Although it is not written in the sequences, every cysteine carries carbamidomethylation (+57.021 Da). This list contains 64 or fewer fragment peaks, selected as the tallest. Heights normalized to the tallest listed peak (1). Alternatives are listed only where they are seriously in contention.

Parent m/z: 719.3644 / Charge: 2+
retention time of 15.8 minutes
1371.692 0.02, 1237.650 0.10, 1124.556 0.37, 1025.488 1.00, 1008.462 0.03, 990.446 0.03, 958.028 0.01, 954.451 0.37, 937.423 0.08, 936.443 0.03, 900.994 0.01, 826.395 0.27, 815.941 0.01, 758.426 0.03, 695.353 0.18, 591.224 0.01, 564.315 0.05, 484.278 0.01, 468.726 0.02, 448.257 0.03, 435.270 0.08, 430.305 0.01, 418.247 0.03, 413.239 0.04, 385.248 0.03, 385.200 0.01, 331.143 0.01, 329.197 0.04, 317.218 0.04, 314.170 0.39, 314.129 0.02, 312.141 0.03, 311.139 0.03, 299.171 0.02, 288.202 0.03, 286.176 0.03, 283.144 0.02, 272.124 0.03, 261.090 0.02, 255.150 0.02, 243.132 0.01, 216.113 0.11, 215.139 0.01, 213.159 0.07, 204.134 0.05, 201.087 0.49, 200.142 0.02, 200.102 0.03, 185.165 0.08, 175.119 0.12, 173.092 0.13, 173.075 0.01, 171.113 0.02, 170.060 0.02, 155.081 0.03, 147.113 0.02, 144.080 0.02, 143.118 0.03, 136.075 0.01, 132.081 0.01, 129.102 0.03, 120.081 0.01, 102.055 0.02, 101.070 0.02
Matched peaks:
m/z 175.119: y1
m/z 288.202: y2
m/z 435.270: y3
m/z 564.315: y4
m/z 695.353: y5
m/z 826.395: y6
m/z 954.451: y7
m/z 1025.488: y8
m/z 1124.556: y9
m/z 1237.650: y10
m/z 201.087: b2
m/z 314.170: b3
m/z 413.239: b4
m/z 484.278: b5
m/z 418.247: y3-17
m/z 936.443: y7-18
m/z 937.423: y7-17
m/z 468.726: y7-18^2+
m/z 1008.462: y8-17
m/z 173.092: a2
m/z 286.176: a3
m/z 143.118: VA-28 internal
m/z 171.113: VA internal
m/z 185.165: LV-28 internal
m/z 200.102: AQ internal
m/z 213.159: LV internal
m/z 215.139: EL-28 internal
m/z 243.132: EL internal
m/z 261.090: ME internal
m/z 299.171: VAQ internal
m/z 331.143: AQM internal
m/z 101.070: immonium Q
m/z 102.055: immonium E
m/z 120.081: immonium F
Suggested sequence: AELVAQMMEFIR (0.99)
Molecular formula: C63H104N16O18S2; Calculated mass: 1436.7156 Da; Mass error: -0.9 ppm; Matched intensity: 84%; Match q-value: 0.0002; Stretches of unproven order: A1-E2

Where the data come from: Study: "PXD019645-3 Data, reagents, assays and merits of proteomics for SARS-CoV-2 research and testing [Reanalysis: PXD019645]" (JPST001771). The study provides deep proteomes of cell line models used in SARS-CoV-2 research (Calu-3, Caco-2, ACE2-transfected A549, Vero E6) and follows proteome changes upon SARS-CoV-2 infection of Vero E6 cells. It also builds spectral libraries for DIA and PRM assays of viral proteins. The proteins underwent trypsin digestion. Acquisition instrument: Orbitrap Fusion Lumos.